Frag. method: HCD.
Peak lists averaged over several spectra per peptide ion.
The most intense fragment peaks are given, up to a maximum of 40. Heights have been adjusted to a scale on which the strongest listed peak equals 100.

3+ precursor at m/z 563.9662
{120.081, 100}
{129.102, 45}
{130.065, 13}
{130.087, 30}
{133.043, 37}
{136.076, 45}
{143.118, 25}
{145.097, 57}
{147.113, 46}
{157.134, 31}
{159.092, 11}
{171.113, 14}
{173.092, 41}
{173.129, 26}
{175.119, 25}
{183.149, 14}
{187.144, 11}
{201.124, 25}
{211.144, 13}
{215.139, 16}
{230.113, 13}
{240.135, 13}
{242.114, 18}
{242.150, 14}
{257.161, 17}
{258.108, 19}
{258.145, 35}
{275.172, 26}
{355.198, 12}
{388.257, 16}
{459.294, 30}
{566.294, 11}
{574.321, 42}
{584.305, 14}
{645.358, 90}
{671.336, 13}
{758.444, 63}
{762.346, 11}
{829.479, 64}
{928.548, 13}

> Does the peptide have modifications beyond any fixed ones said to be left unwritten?
Yes, this peptide has carbamidomethylation on C8.

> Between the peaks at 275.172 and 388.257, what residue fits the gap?
A residue mass of 113.084, that of leucine or isoleucine (L/I), matches the observed gap of 113.085.

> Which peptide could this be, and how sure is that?
1) TASITGAC[Carbamidomethyl]VALADALQK [almost certain, 99%]

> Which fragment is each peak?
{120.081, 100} ?
{129.102, 45} y1-H2O
{130.065, 13} ?
{130.087, 30} y1-NH3
{133.043, 37} imm C(cam)
{136.076, 45} ?
{143.118, 25} internal VA-CO
{145.097, 57} a2
{147.113, 46} y1
{157.134, 31} ?
{159.092, 11} ?
{171.113, 14} internal VA
{173.092, 41} b2
{173.129, 26} internal SI-CO
{175.119, 25} ?
{183.149, 14} ?
{187.144, 11} internal IT-CO
{201.124, 25} internal SI
{211.144, 13} ?
{215.139, 16} internal IT
{230.113, 13} internal TGA
{240.135, 13} ?
{242.114, 18} b3-H2O
{242.150, 14} internal LQ
{257.161, 17} y2-H2O
{258.108, 19} internal ADA
{258.145, 35} y2-NH3
{275.172, 26} y2
{355.198, 12} b4-H2O
{388.257, 16} y3
{459.294, 30} y4
{566.294, 11} ?
{574.321, 42} y5
{584.305, 14} b7-H2O
{645.358, 90} y6
{671.336, 13} ?
{758.444, 63} y7
{762.346, 11} b8
{829.479, 64} y8
{928.548, 13} y9

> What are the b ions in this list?
b2 and b8.

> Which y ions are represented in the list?
y1, y2, y3, y4, y5, y6, y7, y8 and y9.